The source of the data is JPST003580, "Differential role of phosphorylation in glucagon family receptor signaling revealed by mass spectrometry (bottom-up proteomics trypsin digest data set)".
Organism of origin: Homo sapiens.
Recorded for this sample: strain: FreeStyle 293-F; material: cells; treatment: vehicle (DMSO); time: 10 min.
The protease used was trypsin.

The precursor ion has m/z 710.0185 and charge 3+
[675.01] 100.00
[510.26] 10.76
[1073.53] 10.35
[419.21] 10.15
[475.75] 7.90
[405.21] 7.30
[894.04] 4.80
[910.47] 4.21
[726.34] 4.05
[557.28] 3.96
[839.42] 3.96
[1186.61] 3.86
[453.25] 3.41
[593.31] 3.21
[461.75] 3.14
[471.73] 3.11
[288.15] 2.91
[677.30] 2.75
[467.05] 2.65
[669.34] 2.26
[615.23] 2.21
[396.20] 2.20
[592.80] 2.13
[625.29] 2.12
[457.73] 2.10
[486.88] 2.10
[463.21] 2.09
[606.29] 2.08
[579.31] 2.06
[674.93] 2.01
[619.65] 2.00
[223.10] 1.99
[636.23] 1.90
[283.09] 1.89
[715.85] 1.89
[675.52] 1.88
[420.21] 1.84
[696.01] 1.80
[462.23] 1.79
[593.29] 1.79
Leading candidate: (cam)-RHEMPPHIYAITDTAYR [25%]; or RH(cam)EMPPHIYAITDTAYR [5%]
The peaks do not settle the modification site.
Observed mass: 2127.034 Da
Labelled peaks for the first candidate: 463.21 [b3-NH3+] | 471.73 [b7++] | 510.26 [y4+] | 593.29 [y15+++] | 625.29 [y5+] | 726.34 [y6+] | 839.42 [y7+] | 910.47 [y8+] | 1073.53 [y9+] | 1186.61 [y10+]